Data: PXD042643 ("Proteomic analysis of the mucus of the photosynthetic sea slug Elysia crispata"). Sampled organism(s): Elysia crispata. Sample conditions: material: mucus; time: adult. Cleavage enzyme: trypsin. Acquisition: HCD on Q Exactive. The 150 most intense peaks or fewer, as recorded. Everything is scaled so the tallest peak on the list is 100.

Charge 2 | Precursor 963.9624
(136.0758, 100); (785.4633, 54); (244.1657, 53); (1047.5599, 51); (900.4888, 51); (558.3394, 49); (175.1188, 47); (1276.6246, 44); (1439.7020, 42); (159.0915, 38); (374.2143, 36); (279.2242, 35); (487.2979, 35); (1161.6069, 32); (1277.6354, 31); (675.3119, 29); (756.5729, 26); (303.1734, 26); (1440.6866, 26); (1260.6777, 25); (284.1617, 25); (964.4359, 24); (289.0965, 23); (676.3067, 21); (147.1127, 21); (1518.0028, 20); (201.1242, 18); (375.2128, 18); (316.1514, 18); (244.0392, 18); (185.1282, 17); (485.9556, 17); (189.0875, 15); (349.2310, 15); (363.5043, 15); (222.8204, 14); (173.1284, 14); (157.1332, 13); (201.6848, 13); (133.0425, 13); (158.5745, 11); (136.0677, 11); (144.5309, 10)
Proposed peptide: TSIDAYDNFDNIALAQR (high, 99%)
Calculated mass: 1925.9119 Da; Error: -0.9 ppm; Share of listed intensity explained: 59%; Bonds covered: 12 of 16; Source protein: Clathrin heavy chain (RRG08_045478, A0AAE1DWX8); Residues: 1482-1498
Labelled peaks: 136.0758 -> Y immonium | 157.1332 -> internal IA-CO | 173.1284 -> internal SI-CO | 175.1188 -> y1 | 185.1282 -> internal IA | 189.0875 -> b2 | 201.1242 -> internal SI | 284.1617 -> b3-H2O | 303.1734 -> y2 | 316.1514 -> internal SID | 374.2143 -> y3 | 487.2979 -> y4 | 558.3394 -> y5 | 785.4633 -> y7 | 900.4888 -> y8 | 1047.5599 -> y9 | 1161.6069 -> y10 | 1276.6246 -> y11 | 1277.6354 -> y11 13C | 1439.7020 -> y12